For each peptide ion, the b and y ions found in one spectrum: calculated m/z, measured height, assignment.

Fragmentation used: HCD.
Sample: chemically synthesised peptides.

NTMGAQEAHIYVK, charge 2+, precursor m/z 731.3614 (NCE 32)
1115.584; 100 = y10
216.098; 78 = b2
147.113; 52 = y1
1246.625; 45 = y11
623.816; 37 = y11++
409.245; 34 = y3
730.425; 31 = y6
987.526; 27 = y8
659.388; 26 = y5
859.467; 26 = y7
246.181; 24 = y2
522.329; 21 = y4
558.296; 20 = y10++
1058.563; 16 = y9
674.340; 14 = y12++
940.394; 12 = b9
347.138; 10 = b3
404.160; 10 = b4
1053.478; 10 = b10
1216.542; 9 = b11
475.197; 6 = b5
529.785; 6 = y9++
1315.610; 6 = b12
494.267; 4 = y8++
803.335; 4 = b8

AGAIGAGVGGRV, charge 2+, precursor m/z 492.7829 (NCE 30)
672.379; 100 = y8
544.320; 35 = y6
200.103; 28 = b3
615.357; 21 = y7
388.230; 18 = y4
785.463; 9 = y9
313.187; 7 = b4
487.299; 7 = y5
393.235; 5 = y9++
129.066; 4 = b2
370.208; 3 = b5
441.246; 3 = b6
331.209; 2 = y3
498.267; 2 = b7
597.336; 1 = b8
856.500; 1 = y10

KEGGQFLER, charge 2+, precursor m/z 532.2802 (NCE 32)
806.416; 100 = y7
935.458; 97 = y8
175.119; 18 = y1
564.314; 11 = y4
749.394; 8 = y6
417.246; 6 = y3
258.145; 5 = b2
304.162; 5 = y2
692.373; 4 = y5
889.441; 3 = b8
647.315; 2 = b6
760.399; 2 = b7
315.166; 1 = b3
372.188; 1 = b4
500.246; 1 = b5